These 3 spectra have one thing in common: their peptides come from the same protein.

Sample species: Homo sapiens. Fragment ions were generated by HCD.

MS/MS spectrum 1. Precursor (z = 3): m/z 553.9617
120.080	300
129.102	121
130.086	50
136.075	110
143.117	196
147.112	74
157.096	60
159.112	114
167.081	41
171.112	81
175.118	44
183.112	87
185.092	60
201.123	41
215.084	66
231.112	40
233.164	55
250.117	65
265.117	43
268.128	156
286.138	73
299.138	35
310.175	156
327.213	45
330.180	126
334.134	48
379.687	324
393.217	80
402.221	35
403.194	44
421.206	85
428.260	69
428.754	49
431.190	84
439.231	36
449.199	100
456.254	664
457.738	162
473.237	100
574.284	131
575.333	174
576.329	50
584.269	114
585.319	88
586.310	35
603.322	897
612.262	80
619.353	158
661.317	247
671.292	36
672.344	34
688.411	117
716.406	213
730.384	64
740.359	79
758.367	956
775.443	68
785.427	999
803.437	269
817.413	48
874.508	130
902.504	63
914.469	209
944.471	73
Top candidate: RGLEFLSVPSTYYK
Estimated confidence: confident, 99%
Annotation:
ion	m/z
b7-H2O	785.427
y6	758.367
b5	603.322
b4	456.254
y6++	379.687
imm F	120.080
b7	803.437
y5	661.317
b6	716.406
GL-CO internal	143.117
PST-H2O internal	268.128
y2	310.175
y4	574.284
a8	874.508
y1-H2O	129.102
a6	688.411
imm Y	136.075
PSTY internal	449.199
y3	473.237
LS-H2O internal	183.112
GL internal	171.112
PSTYY internal	612.262
b7-H2O++	393.217
y6-H2O	740.359
y1	147.112
PST internal	286.138
y8	944.471
a4	428.260
a7	775.443
b8	902.504
PS-CO internal	157.096
PS internal	185.092
y1-NH3	130.086
b3	327.213
TY internal	265.117
PS-H2O internal	167.081
LS internal	201.123
b4-NH3	439.231
b7++	402.221

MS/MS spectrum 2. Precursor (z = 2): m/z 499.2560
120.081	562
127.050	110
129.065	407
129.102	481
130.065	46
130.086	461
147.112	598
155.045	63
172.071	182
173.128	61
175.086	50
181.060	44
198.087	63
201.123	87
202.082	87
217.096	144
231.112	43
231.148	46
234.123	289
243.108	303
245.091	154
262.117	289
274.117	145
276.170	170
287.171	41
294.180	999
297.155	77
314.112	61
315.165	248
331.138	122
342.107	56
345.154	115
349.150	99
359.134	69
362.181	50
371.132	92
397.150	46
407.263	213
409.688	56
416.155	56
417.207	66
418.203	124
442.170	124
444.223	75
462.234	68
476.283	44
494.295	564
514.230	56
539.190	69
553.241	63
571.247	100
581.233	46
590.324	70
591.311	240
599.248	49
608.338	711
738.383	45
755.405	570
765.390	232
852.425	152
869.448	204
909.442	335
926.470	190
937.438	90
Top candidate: AGNFNSLFK
Estimated confidence: confident, 99%
Annotation:
ion	m/z
y2	294.180
y5	608.338
y1	147.112
y6	755.405
y4	494.295
imm F	120.081
y1-H2O	129.102
y1-NH3	130.086
b2	129.065
y8-NH3	909.442
b3	243.108
NF internal	262.117
NF-CO internal	234.123
NSL internal	315.165
y5-NH3	591.311
y3	407.263
y7	869.448
y8	926.470
GN internal	172.071
y2-H2O	276.170
y7-NH3	852.425
FNS-H2O internal	331.138
FNS internal	349.150
NS internal	202.082
SL internal	201.123
NSL-H2O internal	297.155
y5-H2O	590.324
FNSL internal	462.234
SL-CO internal	173.128
y6-NH3	738.383
y4-H2O	476.283

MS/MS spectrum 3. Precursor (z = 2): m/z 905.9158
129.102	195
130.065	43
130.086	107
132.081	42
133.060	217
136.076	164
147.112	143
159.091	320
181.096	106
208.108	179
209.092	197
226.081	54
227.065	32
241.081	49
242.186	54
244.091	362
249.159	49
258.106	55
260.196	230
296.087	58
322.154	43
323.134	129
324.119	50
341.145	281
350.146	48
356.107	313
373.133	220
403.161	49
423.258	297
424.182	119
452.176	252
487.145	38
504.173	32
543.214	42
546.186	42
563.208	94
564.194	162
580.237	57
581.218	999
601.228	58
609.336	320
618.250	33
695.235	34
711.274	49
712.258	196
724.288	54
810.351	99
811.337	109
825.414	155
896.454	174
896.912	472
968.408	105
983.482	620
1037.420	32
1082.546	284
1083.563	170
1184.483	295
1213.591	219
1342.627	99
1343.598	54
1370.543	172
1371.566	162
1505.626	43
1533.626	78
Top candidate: QPDQEMVSASEWYLK
Estimated confidence: confident, 99%
Annotation:
ion	m/z
b5-NH3	581.218
y8	983.482
parent-H2O++	896.912
DQ internal	244.091
imm W	159.091
y4	609.336
y3	423.258
b11-H2O	1184.483
y9	1082.546
b3	341.145
b4-NH3	452.176
y2	260.196
DQE internal	373.133
y10	1213.591
b2-NH3	209.092
b6-NH3	712.258
y1-H2O	129.102
b2-H2O	208.108
y7	896.454
b12-H2O	1370.543
imm Y	136.076
b12-NH3	1371.566
y6	825.414
y1	147.112
b3-H2O	323.134
b7-NH3	811.337
y1-NH3	130.086
b9-H2O	968.408
y11	1342.627
b7-H2O	810.351
b13-H2O	1533.626
PDQEM internal	601.228
b5-H2O	580.237
QE internal	258.106
y2-H2O	242.186
b3-NH3	324.119
SEW internal	403.161
b6-H2O	711.274
DQEM internal	504.173

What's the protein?
4-hydroxyphenylpyruvate dioxygenase (HPD, P32754).

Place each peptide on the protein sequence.
QPDQEMVSASEWYLK (188-202), RGLEFLSVPSTYYK (284-297), AGNFNSLFK (361-369).

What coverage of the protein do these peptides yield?
38 of 393 residues covered (10%).